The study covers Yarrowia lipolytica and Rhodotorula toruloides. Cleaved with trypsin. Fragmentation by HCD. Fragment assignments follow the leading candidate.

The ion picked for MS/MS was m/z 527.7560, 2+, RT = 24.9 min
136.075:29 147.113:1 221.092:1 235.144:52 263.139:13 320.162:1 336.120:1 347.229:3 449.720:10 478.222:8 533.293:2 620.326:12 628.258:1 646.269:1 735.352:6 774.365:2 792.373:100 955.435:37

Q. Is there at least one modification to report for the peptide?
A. None to report.

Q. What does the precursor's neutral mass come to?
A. Using (m/z − 1.00728) × 2, the mass is 1053.497 Da.

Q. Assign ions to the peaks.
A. y1 at 147.113; y3 at 347.229; y5 at 533.293; y6 at 620.326; y7 at 735.352; y8 at 792.373; y9 at 955.435; y9²⁺ at 478.222; b2 at 263.139; b3 at 320.162; y8-H2O at 774.365; a2 at 235.144; YG internal at 221.092; YGD internal at 336.120; imm Y at 136.075

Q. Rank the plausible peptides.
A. VYGDSGESLK
Assignment confidence: 99%

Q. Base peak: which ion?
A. You are looking at y8 at m/z 792.373, which corresponds to the last 8 residues (GDSGESLK), charge 1+.

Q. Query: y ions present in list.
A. y1, y3, y5, y6, y7, y8 and y9.

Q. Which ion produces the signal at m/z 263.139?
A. The ion b2 accounts for m/z 263.139: the first 2 residues (VY), charge 1+.

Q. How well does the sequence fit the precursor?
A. The mass error is -0.4 ppm, as the calculated m/z is 527.7562.